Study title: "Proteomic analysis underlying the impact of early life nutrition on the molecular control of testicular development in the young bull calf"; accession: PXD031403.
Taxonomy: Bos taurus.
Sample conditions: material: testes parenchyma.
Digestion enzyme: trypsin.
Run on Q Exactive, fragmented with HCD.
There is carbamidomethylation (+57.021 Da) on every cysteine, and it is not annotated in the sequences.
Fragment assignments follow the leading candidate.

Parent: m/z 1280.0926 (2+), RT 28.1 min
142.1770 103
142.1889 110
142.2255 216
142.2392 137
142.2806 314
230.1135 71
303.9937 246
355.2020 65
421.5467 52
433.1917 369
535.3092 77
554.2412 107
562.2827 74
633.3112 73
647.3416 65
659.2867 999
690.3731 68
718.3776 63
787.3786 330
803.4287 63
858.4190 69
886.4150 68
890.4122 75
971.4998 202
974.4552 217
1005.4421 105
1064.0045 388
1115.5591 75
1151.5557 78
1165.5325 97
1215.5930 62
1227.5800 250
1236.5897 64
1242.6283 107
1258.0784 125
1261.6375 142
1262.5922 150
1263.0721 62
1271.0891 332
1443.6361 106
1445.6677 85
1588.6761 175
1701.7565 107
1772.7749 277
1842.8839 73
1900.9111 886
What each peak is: y4 433.1917, y6 +PE 659.2867, y7 +K 787.3786, y8 +A 858.4190, y9 +L 971.4998, y11 +RD 1242.6283, y16 1842.8839, y20^2 1165.5325, b2 +TQ 230.1135, b13 1588.6761, b14 +L 1701.7565, b15 +A 1772.7749, b16 +K 1900.9111, b18^2 +PE 1064.0045, b21^2 +PTE 1227.5800, precursor-H2O^2 1271.0891, internal PEPTE 554.2412
Peptide: TQTQEETQNQERDLAKPEPTES
Confidence: 0.90
Mods: none
Chemical formula: C103H167N31O45
Precursor mass error: -1.0 ppm
Intensity explained: 61%
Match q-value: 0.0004
Organism: Bos taurus
Precursor neutral mass: 2558.171 Da